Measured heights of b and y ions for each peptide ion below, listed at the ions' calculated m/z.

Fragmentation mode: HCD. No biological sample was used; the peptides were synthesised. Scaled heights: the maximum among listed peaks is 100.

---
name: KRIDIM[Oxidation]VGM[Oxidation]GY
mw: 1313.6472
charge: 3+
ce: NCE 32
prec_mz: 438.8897
mz_array: [182.081, 239.103, 257.161, 285.203, 313.703, 387.221, 436.755, 465.266, 513.314, 538.783, 567.294, 626.398, 773.434, 872.502, 929.524]
intensity_array: [100, 33, 7, 3, 5, 40, 18, 48, 23, 9, 3, 8, 17, 5, 11]
ion: ["y1", "y2", "b4^2+", "b2", "b5^2+", "b6^2+", "b7^2+", "b8^2+", "b4", "b9^2+", "b10^2+", "b5", "b6", "b7", "b8"]

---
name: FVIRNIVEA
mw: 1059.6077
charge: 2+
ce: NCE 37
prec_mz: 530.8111
mz_array: [219.098, 247.144, 258.668, 315.690, 318.166, 360.228, 372.232, 516.329, 630.372, 701.394, 743.456, 842.525, 913.547, 971.567]
intensity_array: [8, 17, 1, 7, 2, 1, 5, 12, 79, 6, 100, 47, 4, 9]
ion: ["y2", "b2", "b4^2+", "b5^2+", "y3", "b3", "b6^2+", "b4", "b5", "y6", "b6", "b7", "y8", "b8"]

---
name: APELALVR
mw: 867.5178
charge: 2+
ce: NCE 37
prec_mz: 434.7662
mz_array: [169.097, 175.119, 274.187, 298.140, 387.271, 399.248, 411.224, 458.309, 571.393, 700.435, 797.488]
intensity_array: [24, 37, 9, 11, 16, 11, 5, 56, 97, 100, 11]
ion: ["b2", "y1", "y2", "b3", "y3", "y7^2+", "b4", "y4", "y5", "y6", "y7"]

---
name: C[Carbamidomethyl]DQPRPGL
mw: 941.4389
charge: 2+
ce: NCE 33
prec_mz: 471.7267
mz_array: [132.102, 189.123, 270.169, 276.065, 286.176, 329.142, 404.123, 406.179, 442.277, 539.330, 657.277, 667.389, 782.416, 811.352]
intensity_array: [2, 1, 1, 28, 22, 1, 9, 1, 10, 100, 4, 28, 19, 1]
ion: ["y1", "y2", "y5^2+", "b2", "y3", "b5^2+", "b3", "b7^2+", "y4", "y5", "b5", "y6", "y7", "b7"]

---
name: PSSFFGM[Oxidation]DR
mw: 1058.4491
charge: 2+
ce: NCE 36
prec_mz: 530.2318
mz_array: [175.119, 185.092, 272.124, 290.146, 419.193, 437.181, 494.203, 641.271, 788.340, 875.372, 962.404]
intensity_array: [81, 87, 35, 11, 7, 3, 65, 91, 36, 69, 100]
ion: ["y1", "b2", "b3", "y2", "b4", "y3", "y4", "y5", "y6", "y7", "y8"]